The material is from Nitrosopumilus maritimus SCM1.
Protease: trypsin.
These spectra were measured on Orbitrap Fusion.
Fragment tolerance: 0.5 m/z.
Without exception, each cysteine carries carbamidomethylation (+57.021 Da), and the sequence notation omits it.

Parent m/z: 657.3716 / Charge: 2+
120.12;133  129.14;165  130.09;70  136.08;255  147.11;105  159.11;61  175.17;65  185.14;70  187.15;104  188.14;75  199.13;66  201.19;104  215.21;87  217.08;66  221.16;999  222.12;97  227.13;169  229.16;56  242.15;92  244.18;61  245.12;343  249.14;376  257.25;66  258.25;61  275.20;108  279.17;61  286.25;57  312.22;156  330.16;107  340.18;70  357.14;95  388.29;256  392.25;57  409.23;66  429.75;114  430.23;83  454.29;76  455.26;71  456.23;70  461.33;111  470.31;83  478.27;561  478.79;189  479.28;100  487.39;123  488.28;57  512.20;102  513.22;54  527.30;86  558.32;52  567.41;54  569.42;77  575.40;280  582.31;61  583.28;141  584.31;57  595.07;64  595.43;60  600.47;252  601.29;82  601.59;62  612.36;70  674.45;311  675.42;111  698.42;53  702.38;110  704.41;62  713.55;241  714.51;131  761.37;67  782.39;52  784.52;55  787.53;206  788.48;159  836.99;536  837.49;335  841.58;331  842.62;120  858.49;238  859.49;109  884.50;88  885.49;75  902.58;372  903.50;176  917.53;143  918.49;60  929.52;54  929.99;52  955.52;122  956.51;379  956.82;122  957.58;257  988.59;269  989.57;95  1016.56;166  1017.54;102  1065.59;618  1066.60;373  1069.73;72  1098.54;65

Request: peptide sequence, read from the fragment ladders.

Charge 2+ and m/z 657.3716 put the neutral mass of the precursor at 1312.729 Da.

Beginning at water plus a proton (19.018), read the y ions from the C-terminus:
y1 147.11: +128.09 = K/Q
y2 275.20: +128.09 = K/Q
y3 388.29: +113.09 = L/I
y4 487.39: +99.10 = V
y5 600.47: +113.08 = L/I
y6 713.55: +113.08 = L/I
y7 784.52: +70.97 = A
y8 841.58: +57.06 = G
y9 956.51: +114.93 = D
y10 1069.73: +113.22 = L/I
What is left from the last y ion to MH+: 244.01 = a gap, perhaps D + E, or F + P, or L/I + M, or M(+15.99) + P

Reading, N- to C-terminus: (244.01 Da)LDGALLVL(K/Q)(K/Q) (unresolved stretches are given as masses). Each L may be isoleucine.

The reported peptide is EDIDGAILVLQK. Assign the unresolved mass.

- ED: calculated 244.070, observed 244.01
Peptide mass: 1312.724 Da (calculated).

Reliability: 99%
Ions assigned: 147.11 is y1, 275.20 is y2, 388.29 is y3, 487.39 is y4, 600.47 is y5, 713.55 is y6, 784.52 is y7, 841.58 is y8, 956.51 is y9, 478.79 is y9^2+, 1069.73 is y10, 245.12 is b2, 129.14 is y1-18, 257.25 is y2-18, 470.31 is y4-17, 227.13 is b2-18, 340.18 is b3-18, 512.20 is b5-18, 583.28 is b6-18, 217.08 is a2, 330.16 is a3, 584.31 is b6-18 iso1, 714.51 is y6 iso1, 842.62 is y8 iso1